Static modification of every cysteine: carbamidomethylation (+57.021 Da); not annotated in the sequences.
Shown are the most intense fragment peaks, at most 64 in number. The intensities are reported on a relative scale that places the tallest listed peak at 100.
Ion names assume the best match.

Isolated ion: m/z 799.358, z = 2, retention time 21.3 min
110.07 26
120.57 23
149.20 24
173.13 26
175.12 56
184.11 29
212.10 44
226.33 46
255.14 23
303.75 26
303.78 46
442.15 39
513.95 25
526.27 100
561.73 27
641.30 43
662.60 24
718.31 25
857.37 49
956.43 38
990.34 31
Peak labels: 175.12 (y1 +R) | 526.27 (y4 +HVD) | 641.30 (y5 +D) | 857.37 (y7 +TD) | 956.43 (y8 +V) | 173.13 (a2) | 184.11 (internal PN-CO) | 212.10 (internal PN) | 442.15 (internal PNDD) | 110.07 (imm H)
Proposed peptide: VTPNDDVTDDHVDR
Probability: 90%
Modified residues: none
Molecular formula: C64H100N20O28
Calculated mass: 1596.7016 Da
Cleavages seen: 5 of 13
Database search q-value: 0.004
Protein: Eye-specific diacylglycerol kinase (rdgA, Q09103)

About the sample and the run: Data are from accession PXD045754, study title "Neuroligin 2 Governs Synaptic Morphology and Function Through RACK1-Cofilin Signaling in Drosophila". organism=Drosophila melanogaster. Conditions of this sample: extract: affinity pull-down. Digestion: trypsin. Acquisition: HCD on Q Exactive.